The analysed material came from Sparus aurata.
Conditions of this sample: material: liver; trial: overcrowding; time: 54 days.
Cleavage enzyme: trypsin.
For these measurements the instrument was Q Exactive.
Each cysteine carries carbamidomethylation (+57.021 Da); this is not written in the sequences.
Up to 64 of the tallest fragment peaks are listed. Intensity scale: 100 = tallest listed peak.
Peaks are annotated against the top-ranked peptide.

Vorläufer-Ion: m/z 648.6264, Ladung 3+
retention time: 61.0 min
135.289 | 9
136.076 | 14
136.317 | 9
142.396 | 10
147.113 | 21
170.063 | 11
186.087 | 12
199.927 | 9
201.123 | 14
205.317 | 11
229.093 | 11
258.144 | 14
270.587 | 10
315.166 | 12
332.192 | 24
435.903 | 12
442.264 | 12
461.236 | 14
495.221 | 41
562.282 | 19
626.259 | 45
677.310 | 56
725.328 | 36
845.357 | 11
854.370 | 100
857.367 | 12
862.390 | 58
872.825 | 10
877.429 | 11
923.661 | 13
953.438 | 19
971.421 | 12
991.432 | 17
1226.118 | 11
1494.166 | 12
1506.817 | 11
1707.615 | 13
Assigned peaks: 147.113 y1 +K | 332.192 y3 +GQ | 461.236 y4 +E | 562.282 y5 +T | 677.310 y6 +D | 862.390 y8 +GQ | 991.432 y9 +E | 495.221 b4 | 626.259 b5 +M | 725.328 b6 +V | 854.370 b7 +E | 953.438 b8 +V | 258.144 y2-NH3 | 315.166 y3-NH3 | 845.357 y8-NH3 | 186.087 int GQ
Candidate sequences:
1. DELHMVEVEGQDTEGQK: 99%
Chemical formula: C79H126N22O33S; Calculated mass: 1942.8578 Da; Share of listed intensity explained: 68%; Protein match: Nucleophosmin 1a (npm1a, A0A671TUQ4); Protein positions: 52-68; Species: Sparus aurata; Observed mass: 1942.857 Da; Order not fixed by the main ion series: D1-H4, G10-Q11, G15-Q16